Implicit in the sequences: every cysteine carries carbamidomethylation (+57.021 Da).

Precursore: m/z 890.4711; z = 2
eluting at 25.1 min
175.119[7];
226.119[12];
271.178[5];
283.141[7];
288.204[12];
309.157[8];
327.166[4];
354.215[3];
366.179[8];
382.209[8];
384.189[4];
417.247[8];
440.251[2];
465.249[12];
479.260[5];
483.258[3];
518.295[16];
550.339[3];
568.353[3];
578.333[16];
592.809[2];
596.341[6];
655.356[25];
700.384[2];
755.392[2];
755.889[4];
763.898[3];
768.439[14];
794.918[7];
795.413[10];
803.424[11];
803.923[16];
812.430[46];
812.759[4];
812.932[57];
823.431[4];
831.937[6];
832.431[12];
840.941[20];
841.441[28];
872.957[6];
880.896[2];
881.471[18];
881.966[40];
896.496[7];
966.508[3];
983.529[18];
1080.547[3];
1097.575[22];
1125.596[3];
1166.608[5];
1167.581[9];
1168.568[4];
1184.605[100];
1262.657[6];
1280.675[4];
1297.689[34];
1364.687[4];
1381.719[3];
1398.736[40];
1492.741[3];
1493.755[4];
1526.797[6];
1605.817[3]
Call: VGPQTISNSQLHTELR [firm, 99%]
Backbone bonds with an ion: 15 of 15 | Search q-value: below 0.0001 | Organism: Ferrimicrobium acidiphilum | Precursor neutral mass: 1778.928 Da
Peaks accounted for:
175.119[7] <y1>;
226.119[12] <PQ internal>;
271.178[5] <y2-NH3>;
283.141[7] <GPQ internal>;
288.204[12] <y2>;
309.157[8] <PQT-H2O internal>;
327.166[4] <PQT internal>;
354.215[3] <a4>;
366.179[8] <?>;
382.209[8] <b4>;
384.189[4] <GPQT internal>;
417.247[8] <y3>;
440.251[2] <PQTI internal>;
465.249[12] <b5-H2O>;
479.260[5] <?>;
483.258[3] <b5>;
518.295[16] <y4>;
550.339[3] <?>;
568.353[3] <?>;
578.333[16] <b6-H2O>;
592.809[2] <y10²⁺>;
596.341[6] <b6>;
655.356[25] <y5>;
700.384[2] <?>;
755.392[2] <y13-NH3²⁺>;
755.889[4] <y13-NH3²⁺ iso1>;
763.898[3] <y13²⁺>;
768.439[14] <y6>;
794.918[7] <?>;
795.413[10] <?>;
803.424[11] <b15²⁺>;
803.923[16] <y14-NH3²⁺>;
812.430[46] <y14²⁺>;
812.759[4] <?>;
812.932[57] <y14²⁺ iso1>;
823.431[4] <?>;
831.937[6] <y15-H2O²⁺>;
832.431[12] <y15-NH3²⁺>;
840.941[20] <y15²⁺>;
841.441[28] <y15²⁺ iso1>;
872.957[6] <?>;
880.896[2] <?>;
881.471[18] <parent-H2O²⁺>;
881.966[40] <parent-NH3²⁺>;
896.496[7] <y7>;
966.508[3] <y8-NH3>;
983.529[18] <y8>;
1080.547[3] <y9-NH3>;
1097.575[22] <y9>;
1125.596[3] <b11>;
1166.608[5] <?>;
1167.581[9] <y10-NH3>;
1168.568[4] <?>;
1184.605[100] <y10>;
1262.657[6] <b12>;
1280.675[4] <y11-NH3>;
1297.689[34] <y11>;
1364.687[4] <?>;
1381.719[3] <y12-NH3>;
1398.736[40] <y12>;
1492.741[3] <b14>;
1493.755[4] <b14 iso1>;
1526.797[6] <y13>;
1605.817[3] <b15>

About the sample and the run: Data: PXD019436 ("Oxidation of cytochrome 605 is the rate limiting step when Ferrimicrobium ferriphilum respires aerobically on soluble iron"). Sample organism: Ferrimicrobium acidiphilum DSM 19497. Recorded for this sample: strain: DSM 19497; material: cells. The peptides come from proteins digested with trypsin. The fragmentation method was HCD, and the measurements were made on Orbitrap Fusion.